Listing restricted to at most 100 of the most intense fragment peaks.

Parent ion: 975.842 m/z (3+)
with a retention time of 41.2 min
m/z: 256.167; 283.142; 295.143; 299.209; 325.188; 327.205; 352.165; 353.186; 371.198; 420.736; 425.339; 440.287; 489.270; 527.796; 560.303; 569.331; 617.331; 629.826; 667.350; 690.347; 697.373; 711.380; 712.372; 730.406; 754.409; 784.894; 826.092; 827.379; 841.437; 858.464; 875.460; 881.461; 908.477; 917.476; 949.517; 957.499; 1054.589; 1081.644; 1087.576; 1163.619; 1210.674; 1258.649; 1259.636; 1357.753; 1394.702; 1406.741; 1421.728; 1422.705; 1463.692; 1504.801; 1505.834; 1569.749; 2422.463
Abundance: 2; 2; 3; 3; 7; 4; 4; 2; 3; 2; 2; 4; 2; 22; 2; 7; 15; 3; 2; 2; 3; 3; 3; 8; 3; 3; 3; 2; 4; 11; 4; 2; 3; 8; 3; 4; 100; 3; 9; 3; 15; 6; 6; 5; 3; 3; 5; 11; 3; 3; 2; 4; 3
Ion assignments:
| m/z | ion |
|---|---|
| 489.270 | y5 |
| 560.303 | y6 |
| 617.331 | y7 |
| 730.406 | y8 |
| 858.464 | y9 |
| 1054.589 | y11 |
| 527.796 | y11++ |
| 1210.674 | y13 |
| 1357.753 | y14 |
| 1504.801 | y15 |
| 327.205 | b4 |
| 440.287 | b5 |
| 569.331 | b6 |
| 754.409 | b8 |
| 917.476 | b9 |
| 1087.576 | b11 |
| 1258.649 | b13 |
| 1421.728 | b14 |
| 841.437 | y9-NH3 |
| 420.736 | y9-H2O++ |
| 299.209 | a4 |
| 256.167 | internal-AAL |
| 295.143 | internal-FF |
| 325.188 | internal-PVQ |
| 352.165 | internal-FFG |
Rank 1: AAALLEGQYGINGYFFGVPVQIGAGGVEK (99%)
Modifications: none
Molecular formula: C136H205N33O39
Explained intensity: 74%
Bond coverage: 16 of 28
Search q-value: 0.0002
Protein: Malate dehydrogenase (mdh, Q6ZZC6)
Residues: 256-284
Species: Myxococcus xanthus
Residues the ladder does not order: A1-L4, G7-Q8, G10-I11, N12-G13, G17-V18, P19-V20, G25-K29

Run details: The origin of the sample is Myxococcus xanthus DK 1622. Conditions of this sample: strain: DK1622 background; material: cells. The proteins had been digested by trypsin. Mass spectrometer Orbitrap Exploris 480, fragmentation HCD.